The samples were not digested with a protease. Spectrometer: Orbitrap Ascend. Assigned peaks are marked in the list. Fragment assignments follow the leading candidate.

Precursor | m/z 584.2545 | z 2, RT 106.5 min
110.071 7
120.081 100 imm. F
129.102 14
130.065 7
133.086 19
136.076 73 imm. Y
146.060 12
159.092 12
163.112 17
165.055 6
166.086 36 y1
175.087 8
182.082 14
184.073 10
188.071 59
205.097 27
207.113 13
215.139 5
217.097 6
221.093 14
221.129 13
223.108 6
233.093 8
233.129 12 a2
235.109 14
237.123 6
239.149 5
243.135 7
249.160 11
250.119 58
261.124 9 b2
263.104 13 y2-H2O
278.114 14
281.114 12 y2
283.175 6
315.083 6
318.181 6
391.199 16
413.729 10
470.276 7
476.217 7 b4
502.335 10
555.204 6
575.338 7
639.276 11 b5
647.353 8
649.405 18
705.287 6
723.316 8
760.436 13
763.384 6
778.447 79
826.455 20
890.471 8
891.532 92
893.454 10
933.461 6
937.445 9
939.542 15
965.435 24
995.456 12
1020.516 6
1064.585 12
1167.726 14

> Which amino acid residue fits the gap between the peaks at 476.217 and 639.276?
Between the peaks lies a gap of 163.059, matching tyrosine (Y), for which the residue mass is 163.063.

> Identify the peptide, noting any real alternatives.
PYTNYTFDF
Certainty: almost certain
Probable second peptide in the scan: NYIEFTRIL/2 at m/z 584.82, with b2 278.114, b3 391.199, y4 502.335, y5 649.405, y6 778.447, y7 891.532